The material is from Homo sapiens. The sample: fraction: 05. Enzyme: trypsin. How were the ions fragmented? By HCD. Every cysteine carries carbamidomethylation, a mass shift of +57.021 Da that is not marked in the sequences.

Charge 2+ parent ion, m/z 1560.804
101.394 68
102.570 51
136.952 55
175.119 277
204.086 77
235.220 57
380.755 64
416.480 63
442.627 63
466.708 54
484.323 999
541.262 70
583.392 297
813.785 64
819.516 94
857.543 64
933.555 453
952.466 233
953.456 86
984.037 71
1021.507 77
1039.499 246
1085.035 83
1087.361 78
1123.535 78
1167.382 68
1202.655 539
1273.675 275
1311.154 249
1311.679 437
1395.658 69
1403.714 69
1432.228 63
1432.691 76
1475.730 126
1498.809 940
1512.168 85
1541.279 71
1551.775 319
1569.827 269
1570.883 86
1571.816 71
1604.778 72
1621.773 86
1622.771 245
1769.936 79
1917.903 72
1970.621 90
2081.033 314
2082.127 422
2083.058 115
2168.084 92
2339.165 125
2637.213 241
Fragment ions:
y1 +R: 175.119
y4 +PVL: 484.323
y5 +V: 583.392
y7 +HV: 819.516
y8 +N: 933.555
y11 +PGD: 1202.655
y12 +A: 1273.675
y14 +PQ: 1498.809
y15 +A: 1569.827
y20: 2081.033
y21 +S: 2168.084
y26^2: 1311.154
b11: 952.466
b12 +S: 1039.499
b18: 1621.773
b21 +PQA: 1917.903
b12-18: 1021.507
b18-17: 1604.778
precursor-17^2: 1551.775
int PGEGIS: 541.262
b18 M+1: 1622.771
Assignment: VASGPSPGEGISPQSAQAPQAPGDNHVVPVLR as its M+1 isotope
Assignment confidence: toss-up
Other candidates: VASGPSPGEGISPQSAQ[+0.9840]APQAPGDNHVVPVLR [long shot]; VASGPSPGEGISPQ[+0.9840]SAQAPQAPGDNHVVPVLR [long shot]